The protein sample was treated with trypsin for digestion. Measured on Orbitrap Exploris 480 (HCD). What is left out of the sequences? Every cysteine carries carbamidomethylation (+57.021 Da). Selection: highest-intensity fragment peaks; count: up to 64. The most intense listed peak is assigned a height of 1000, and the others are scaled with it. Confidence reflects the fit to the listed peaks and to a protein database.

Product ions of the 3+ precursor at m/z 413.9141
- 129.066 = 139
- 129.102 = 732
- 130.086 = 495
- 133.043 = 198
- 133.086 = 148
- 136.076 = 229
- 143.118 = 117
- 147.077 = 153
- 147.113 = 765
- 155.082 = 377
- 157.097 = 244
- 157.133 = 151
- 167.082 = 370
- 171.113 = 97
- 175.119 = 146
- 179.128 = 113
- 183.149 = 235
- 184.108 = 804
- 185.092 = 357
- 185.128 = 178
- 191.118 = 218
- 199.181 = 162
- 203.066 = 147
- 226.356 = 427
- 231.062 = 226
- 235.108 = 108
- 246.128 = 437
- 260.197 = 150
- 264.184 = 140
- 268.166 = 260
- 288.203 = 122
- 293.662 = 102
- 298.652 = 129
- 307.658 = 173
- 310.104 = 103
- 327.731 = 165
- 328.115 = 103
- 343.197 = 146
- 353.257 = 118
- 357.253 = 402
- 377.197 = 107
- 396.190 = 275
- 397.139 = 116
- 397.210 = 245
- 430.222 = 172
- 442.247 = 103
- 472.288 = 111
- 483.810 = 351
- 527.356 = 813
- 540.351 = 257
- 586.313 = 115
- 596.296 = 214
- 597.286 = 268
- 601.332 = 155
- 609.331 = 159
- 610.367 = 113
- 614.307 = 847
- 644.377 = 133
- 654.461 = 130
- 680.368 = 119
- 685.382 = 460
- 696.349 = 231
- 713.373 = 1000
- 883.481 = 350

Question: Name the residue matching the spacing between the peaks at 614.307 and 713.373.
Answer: For a gap of 99.066, the match is valine (V), with residue mass 99.068.

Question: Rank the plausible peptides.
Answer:
  CIRPSVLGPLK | 99%

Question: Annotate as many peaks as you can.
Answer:
y1 147.113
y2 260.197
y3 357.253
y3++ 179.128
y5 527.356
y5++ 264.184
y9++ 483.810
y10++ 540.351
b3 430.222
b5 614.307
b5++ 307.658
b6 713.373
b8 883.481
b8++ 442.247
y1-H2O 129.102
y1-NH3 130.086
b5-H2O 596.296
b5-NH3 597.286
b5-H2O++ 298.652
b6-NH3 696.349
a1 133.043
a2 246.128
a5 586.313
a6 685.382
internal-LG-CO 143.118
internal-GP 155.082
internal-PS-CO 157.097
internal-PS-H2O 167.082
internal-LG 171.113
internal-PS 185.092
internal-LGP 268.166

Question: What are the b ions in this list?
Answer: b3, b5, b6 and b8.

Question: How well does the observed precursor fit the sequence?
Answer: The calculated value is m/z 413.9129, and the resulting error is +2.9 ppm.